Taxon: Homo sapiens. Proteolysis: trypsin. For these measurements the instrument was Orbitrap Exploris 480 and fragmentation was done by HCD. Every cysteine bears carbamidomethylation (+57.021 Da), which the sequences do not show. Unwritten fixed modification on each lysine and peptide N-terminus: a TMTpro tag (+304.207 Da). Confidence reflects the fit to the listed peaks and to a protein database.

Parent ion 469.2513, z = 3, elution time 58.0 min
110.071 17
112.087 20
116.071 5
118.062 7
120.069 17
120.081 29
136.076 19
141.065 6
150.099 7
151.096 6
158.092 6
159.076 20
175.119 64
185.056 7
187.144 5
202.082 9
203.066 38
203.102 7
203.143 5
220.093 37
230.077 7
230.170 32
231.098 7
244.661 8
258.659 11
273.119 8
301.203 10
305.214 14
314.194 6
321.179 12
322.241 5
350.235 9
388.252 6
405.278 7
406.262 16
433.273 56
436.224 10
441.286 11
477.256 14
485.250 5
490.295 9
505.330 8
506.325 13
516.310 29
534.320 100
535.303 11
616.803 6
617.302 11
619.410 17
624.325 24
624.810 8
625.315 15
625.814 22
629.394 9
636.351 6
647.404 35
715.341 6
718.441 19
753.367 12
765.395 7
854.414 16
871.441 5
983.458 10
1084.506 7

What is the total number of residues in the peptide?
8 residues long.

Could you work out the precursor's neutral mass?
Take the m/z, subtract 1.00728, multiply what remains by 3, and you get 1404.732 Da.

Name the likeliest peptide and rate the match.
TETEFYRR
How sure: 0.99

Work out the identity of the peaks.
175.119 -> y1 +R; 321.179 -> y4 2+ +FYR; 871.441 -> y6 +TE; 436.224 -> y6 2+; 406.262 -> b1 +T; 535.303 -> b2 +E; 636.351 -> b3 +T; 765.395 -> b4 +E; 158.092 -> y1-NH3; 314.194 -> y2-NH3; 477.256 -> y3-NH3; 624.325 -> y4-NH3; 753.367 -> y5-NH3; 854.414 -> y6-NH3; 983.458 -> y7-NH3; 112.087 -> R-NH3 immonium; 120.081 -> F immonium; 136.076 -> Y immonium; 305.214 -> intact tag

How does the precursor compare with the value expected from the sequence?
Against the calculated m/z of 469.2513, the error is -0.1 ppm.

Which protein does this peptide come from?
Beta-mannosidase (MANBA, O00462), residues 632 to 639.